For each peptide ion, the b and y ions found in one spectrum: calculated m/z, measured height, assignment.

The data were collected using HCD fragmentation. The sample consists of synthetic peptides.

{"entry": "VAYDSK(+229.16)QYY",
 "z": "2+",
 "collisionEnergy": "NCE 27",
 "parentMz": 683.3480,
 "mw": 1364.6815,
 "peak_list": [[171.113, 37, "b(2)"], [182.081, 19, "y(1)"], [334.176, 8, "b(3)"], [345.145, 33, "y(2)"], [447.250, 3, "b(6) 2+"], [449.203, 8, "b(4)"], [473.203, 8, "y(3)"], [511.279, 27, "b(7) 2+"], [592.811, 40, "b(8) 2+"], [598.295, 22, "y(7) 2+"], [633.814, 4, "y(8) 2+"], [830.461, 29, "y(4)"], [893.493, 48, "b(6)"], [917.493, 67, "y(5)"], [1021.552, 47, "b(7)"], [1032.520, 100, "y(6)"], [1195.583, 75, "y(7)"], [1266.620, 21, "y(8)"]]}

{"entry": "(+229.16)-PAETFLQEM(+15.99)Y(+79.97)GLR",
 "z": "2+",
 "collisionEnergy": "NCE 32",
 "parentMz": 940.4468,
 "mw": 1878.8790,
 "peak_list": [[175.119, 80, "y(1)"], [288.203, 8, "y(2)"], [345.224, 22, "y(3)"], [398.260, 53, "b(2)"], [527.303, 100, "b(3)"], [588.254, 19, "y(4)"], [628.350, 43, "b(4)"], [735.290, 19, "y(5)"], [775.419, 61, "b(5)"], [888.503, 73, "b(6)"], [992.391, 6, "y(7)"], [1016.561, 49, "b(7)"], [1105.475, 11, "y(8)"], [1145.604, 52, "b(8)"], [1252.543, 13, "y(9)"], [1353.591, 21, "y(10)"], [1705.775, 20, "b(12)"]]}

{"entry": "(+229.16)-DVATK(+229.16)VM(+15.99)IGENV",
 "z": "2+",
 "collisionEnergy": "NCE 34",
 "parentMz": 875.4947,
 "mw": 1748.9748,
 "peak_list": [[232.129, 12, "y(2)"], [345.197, 100, "b(1)"], [361.172, 1, "y(3)"], [418.193, 2, "y(4)"], [444.266, 40, "b(2)"], [515.303, 37, "b(3)"], [531.277, 2, "y(5)"], [536.842, 89, "b(6) 2+"], [610.360, 32, "b(7) 2+"], [616.350, 19, "b(4)"], [666.902, 11, "b(8) 2+"], [678.313, 1, "y(6)"], [695.412, 9, "b(9) 2+"], [759.934, 10, "b(10) 2+"], [816.955, 10, "b(11) 2+"], [973.608, 11, "b(5)"], [1072.677, 10, "b(6)"]]}

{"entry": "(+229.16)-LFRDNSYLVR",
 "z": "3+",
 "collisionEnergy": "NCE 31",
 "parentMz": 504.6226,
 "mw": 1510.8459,
 "peak_list": [[175.119, 85, "y(1)"], [274.187, 14, "y(2)"], [323.716, 11, "b(3) 2+"], [343.254, 14, "b(1)"], [381.229, 27, "b(4) 2+"], [387.271, 23, "y(3)"], [438.250, 8, "b(5) 2+"], [481.766, 16, "b(6) 2+"], [490.323, 13, "b(2)"], [511.773, 3, "y(8) 2+"], [550.335, 23, "y(4)"], [563.298, 43, "b(7) 2+"], [585.307, 8, "y(9) 2+"], [619.840, 100, "b(8) 2+"], [637.367, 19, "y(5)"], [669.374, 49, "b(9) 2+"], [751.410, 18, "y(6)"], [866.437, 12, "y(7)"], [1125.589, 6, "b(7)"], [1238.673, 9, "b(8)"]]}